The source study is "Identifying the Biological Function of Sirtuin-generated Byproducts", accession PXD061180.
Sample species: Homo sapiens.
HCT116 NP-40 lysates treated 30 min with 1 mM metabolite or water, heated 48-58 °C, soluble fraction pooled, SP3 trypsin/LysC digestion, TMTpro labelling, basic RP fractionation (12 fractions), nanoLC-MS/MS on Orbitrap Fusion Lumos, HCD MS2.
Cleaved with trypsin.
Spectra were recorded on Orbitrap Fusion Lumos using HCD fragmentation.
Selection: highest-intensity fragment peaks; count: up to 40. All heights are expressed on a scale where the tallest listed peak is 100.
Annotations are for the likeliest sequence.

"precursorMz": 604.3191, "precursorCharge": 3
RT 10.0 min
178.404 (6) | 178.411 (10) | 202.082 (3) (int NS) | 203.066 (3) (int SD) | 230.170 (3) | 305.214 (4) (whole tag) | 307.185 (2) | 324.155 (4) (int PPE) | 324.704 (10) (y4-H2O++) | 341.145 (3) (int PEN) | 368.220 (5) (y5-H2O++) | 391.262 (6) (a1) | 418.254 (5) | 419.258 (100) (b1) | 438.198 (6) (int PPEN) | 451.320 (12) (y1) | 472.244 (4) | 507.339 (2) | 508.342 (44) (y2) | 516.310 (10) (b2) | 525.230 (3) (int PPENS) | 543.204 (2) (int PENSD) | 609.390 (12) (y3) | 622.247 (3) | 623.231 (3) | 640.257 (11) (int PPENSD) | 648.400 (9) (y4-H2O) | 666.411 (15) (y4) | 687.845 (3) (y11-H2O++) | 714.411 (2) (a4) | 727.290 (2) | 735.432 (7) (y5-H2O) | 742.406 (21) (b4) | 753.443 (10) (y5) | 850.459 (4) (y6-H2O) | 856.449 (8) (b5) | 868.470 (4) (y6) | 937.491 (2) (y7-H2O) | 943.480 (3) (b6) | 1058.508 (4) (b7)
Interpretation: (+304.21)-NPPENSDSGTGK(+304.21) [very strong]
Modified residues: a TMTpro tag on the N-terminus and a TMTpro tag on K12 | Calculated monoisotopic mass: 1809.9354 Da | Mass error: +0.0 ppm | Explained intensity: 89% | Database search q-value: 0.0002 | Protein: Eukaryotic translation initiation factor 5 (EIF5, P55010) | Residues: 144-155 | Species: Homo sapiens | Stretches of unproven order: P3-E4